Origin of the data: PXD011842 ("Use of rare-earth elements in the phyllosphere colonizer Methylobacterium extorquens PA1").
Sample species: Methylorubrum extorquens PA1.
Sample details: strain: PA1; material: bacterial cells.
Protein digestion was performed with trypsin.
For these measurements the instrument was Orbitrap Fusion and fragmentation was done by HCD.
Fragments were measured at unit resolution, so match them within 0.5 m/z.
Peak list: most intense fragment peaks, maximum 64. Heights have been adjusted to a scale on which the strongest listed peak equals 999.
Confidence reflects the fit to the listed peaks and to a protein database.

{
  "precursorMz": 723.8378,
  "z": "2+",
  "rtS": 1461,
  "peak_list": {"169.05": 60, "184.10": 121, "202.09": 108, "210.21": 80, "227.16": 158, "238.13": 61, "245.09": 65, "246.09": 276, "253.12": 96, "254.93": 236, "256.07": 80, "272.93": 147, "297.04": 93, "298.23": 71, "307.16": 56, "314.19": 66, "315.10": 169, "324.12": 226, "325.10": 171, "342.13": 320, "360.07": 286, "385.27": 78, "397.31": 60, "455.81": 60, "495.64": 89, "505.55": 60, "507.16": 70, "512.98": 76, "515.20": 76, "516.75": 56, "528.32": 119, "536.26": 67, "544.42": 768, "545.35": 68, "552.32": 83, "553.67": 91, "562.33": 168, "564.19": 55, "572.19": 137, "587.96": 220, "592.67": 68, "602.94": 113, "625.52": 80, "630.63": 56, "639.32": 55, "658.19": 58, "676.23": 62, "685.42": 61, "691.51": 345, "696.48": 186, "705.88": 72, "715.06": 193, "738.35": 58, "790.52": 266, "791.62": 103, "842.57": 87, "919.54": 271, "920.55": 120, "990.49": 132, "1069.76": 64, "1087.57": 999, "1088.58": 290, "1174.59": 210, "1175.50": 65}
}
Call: GGSASPAEVEGSGDVK, 99%
Molecular formula: C58H95N17O26
Cleavages seen: 10 of 15
Neutral mass: 1445.661 Da
Peak labels: 1087.57 [y11+]; 544.42 [y11++]; 691.51 [y7+]; 342.13 [b5-H2O+]; 1088.58 [y11+ 13C]; 360.07 [b5+]; 246.09 [y2+]; 919.54 [y9+]; 790.52 [y8+]; 587.96 [y12++]; 1174.59 [y12+]; 715.06 [precursor-H2O++]; 562.33 [y6+]; 272.93 [b4+]; 990.49 [y10+]; 184.10 [b3-H2O+]; 920.55 [y9+ 13C]; 528.32 [b7+]; 202.09 [b3+]; 791.62 [y8+ 13C]; 245.09 [a4+]; 1175.50 [y12+ 13C]; 505.55 [y5+]; 738.35 [b9-H2O+]; 639.32 [b8-H2O+]